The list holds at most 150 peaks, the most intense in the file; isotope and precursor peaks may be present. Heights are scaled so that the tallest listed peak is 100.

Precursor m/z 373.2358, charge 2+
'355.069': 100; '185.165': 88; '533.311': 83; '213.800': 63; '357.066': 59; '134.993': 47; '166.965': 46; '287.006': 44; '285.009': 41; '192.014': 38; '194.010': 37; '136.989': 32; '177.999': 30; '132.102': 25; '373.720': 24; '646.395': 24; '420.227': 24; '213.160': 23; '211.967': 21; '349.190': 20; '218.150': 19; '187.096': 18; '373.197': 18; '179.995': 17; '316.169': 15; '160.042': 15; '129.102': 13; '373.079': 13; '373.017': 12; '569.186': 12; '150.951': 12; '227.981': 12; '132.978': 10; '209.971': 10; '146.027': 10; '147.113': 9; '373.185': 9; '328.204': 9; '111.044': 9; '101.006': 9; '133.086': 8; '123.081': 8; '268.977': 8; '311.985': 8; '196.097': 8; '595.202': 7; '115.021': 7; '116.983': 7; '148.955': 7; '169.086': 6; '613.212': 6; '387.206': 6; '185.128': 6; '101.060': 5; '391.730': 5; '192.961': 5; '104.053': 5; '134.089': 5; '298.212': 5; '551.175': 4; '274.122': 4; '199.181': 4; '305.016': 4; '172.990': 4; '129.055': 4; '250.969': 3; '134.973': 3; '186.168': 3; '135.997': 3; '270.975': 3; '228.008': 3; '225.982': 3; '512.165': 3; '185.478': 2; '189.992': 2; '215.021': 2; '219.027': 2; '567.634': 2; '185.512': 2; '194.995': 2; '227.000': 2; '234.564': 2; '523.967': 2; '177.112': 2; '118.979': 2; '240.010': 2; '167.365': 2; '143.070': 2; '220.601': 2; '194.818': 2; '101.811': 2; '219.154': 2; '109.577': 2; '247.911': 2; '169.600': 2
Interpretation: VLLAMAK, probability 0.98
Modifications: none; Formula: C34H64N8O8S; Calculated mass: 744.4568 Da; Precursor error: +0.4 ppm; Matched intensity: 26%; Backbone bonds with an ion: 6 of 6; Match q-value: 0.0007
Peak identities: imm M = 104.053 | y1-18 = 129.102 | y1 = 147.113 | a2 = 185.165 | a2 M+1 = 186.168 | b2 = 213.160 | y2 = 218.150 | y2 M+1 = 219.154 | int(AMA) = 274.122 | int(LLA) = 298.212 | int(LAM) = 316.169 | y3 = 349.190 | int(LAMA) = 387.206 | y4 = 420.227 | y5 = 533.311 | y6 = 646.395

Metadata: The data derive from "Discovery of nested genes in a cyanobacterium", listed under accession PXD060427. The sample originates from Synechocystis sp. PCC 6803. Sample conditions: strain: PCC 6803 wild type; material: cells; genotype: wild type carrying rhamnose-inducible FLAG-tagged protein plasmid; medium: CD medium, high-density cultivation; time: 24 h after rhamnose induction; extract: anti-FLAG co-immunoprecipitation eluate. Protease: trypsin. Recorded on Q Exactive HF. Fragments with a clear isotope pattern were recalculated as singly charged ions.